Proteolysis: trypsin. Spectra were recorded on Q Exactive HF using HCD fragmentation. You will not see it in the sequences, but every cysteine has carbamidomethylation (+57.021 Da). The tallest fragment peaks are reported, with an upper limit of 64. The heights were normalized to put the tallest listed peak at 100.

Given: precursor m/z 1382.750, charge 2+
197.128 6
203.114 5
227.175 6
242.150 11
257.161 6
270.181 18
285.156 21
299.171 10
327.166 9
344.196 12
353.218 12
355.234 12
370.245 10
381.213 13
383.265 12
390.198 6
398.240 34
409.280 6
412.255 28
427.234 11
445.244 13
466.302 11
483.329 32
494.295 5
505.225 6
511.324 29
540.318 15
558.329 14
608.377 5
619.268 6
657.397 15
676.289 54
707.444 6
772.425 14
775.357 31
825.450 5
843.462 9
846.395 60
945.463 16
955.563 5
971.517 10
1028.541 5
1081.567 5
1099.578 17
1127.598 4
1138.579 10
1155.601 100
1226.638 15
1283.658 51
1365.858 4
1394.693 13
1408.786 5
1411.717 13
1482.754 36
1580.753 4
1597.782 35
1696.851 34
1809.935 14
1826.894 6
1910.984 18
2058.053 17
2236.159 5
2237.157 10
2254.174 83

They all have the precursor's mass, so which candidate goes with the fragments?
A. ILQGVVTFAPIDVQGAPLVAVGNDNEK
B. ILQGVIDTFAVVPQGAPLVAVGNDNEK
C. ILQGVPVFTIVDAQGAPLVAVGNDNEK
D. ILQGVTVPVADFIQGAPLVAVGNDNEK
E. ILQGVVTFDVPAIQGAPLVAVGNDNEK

C, ILQGVPVFTIVDAQGAPLVAVGNDNEK. Matched b and y fragment ions: 17 for A, 17 for B, 26 for C, 17 for D and 17 for E.

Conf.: 99%
Peak assignments: internal VP (197.128), b2+ (227.175), internal LQ (242.150), internal VAV (270.181), internal QGV (285.156), internal LQG (299.171), internal PVF (344.196), internal GVPV (353.218), b3+ (355.234), internal LVAV (383.265), y3+ (390.198), internal LQGV (398.240), b4+ (412.255), internal PVFT (445.244), a5+ (483.329), b5-NH3+ (494.295), y4+ (505.225), b5+ (511.324), internal PVFTI (558.329), b6+ (608.377), y5+ (619.268), internal PVFTIV (657.397), y6+ (676.289), b7+ (707.444), y7+ (775.357), y8+ (846.395), y9+ (945.463), b9+ (955.563), y22++ (1127.598), y11-NH3+ (1138.579), y11+ (1155.601), y12+ (1226.638), y13+ (1283.658), y14-NH3+ (1394.693), y14+ (1411.717), y15+ (1482.754), y16-NH3+ (1580.753), y16+ (1597.782), y17+ (1696.851), y18+ (1809.935), y19+ (1910.984), y20+ (2058.053), y22-H2O+ (2236.159), y22-NH3+ (2237.157), y22+ (2254.174)